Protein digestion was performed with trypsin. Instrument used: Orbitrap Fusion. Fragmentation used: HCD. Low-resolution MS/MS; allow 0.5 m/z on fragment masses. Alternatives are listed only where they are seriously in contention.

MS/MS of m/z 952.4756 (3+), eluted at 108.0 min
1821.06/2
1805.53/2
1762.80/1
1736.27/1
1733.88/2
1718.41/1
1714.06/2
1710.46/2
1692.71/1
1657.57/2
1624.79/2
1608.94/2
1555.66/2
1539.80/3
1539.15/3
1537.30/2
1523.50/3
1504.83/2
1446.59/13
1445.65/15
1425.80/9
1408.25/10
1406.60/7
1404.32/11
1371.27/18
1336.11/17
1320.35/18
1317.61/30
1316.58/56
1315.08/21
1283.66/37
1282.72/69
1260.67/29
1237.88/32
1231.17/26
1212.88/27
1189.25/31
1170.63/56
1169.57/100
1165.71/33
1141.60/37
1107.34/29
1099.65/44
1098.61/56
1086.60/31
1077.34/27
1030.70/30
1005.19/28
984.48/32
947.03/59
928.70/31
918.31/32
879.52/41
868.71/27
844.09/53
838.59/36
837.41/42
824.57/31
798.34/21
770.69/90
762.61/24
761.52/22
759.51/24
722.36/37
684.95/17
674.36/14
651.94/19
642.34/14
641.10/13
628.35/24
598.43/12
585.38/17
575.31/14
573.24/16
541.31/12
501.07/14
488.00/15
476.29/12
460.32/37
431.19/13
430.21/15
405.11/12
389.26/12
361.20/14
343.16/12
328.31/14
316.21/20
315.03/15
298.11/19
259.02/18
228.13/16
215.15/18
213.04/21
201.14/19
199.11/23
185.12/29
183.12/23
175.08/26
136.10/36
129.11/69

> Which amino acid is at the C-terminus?
Arginine, written R.

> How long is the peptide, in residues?
Its length is 23 residues.

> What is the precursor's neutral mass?
With 1.00728 as the proton mass, (m/z − 1.00728) × 3 = 2854.405 Da.

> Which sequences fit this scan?
* LNDALDRLEELKEFANFDFDVWR - confident

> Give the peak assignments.
y1 at 175.08 | y2 at 361.20 | y3 at 460.32 | y4 at 575.31 | y5 at 722.36 | y6 at 837.41 | y7 at 984.48 | y8 at 1098.61 | y10 at 1316.58 | y11 at 1445.65 | y21(2+) at 1315.08 | b2 at 228.13 | b3 at 343.16 | b6 at 642.34 | b7 at 798.34 | b11 at 1282.72 | b13 at 1539.80 | b13(2+) at 770.69 | b15(2+) at 879.52 | y12-18 at 1555.66 | b10(2+) or y9(2+) at 585.38 | y13(2+) or b14(2+) at 844.09 | y9 or b10 at 1169.57 | y8 isotope at 1099.65 | b11 isotope at 1283.66 | y10 isotope at 1317.61 | y11 isotope at 1446.59

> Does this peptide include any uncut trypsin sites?
2, located after R7 and K12.

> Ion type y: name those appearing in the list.
y1, y2, y3, y4, y5, y6, y7, y8, y10, y11 and y21.

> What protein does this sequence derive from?
Microtubule-actin cross-linking factor 1, isoforms 6/7 (Macf1, Q69ZZ9), residues 2927 to 2949.

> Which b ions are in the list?
b2, b3, b6, b7, b11, b13 and b15.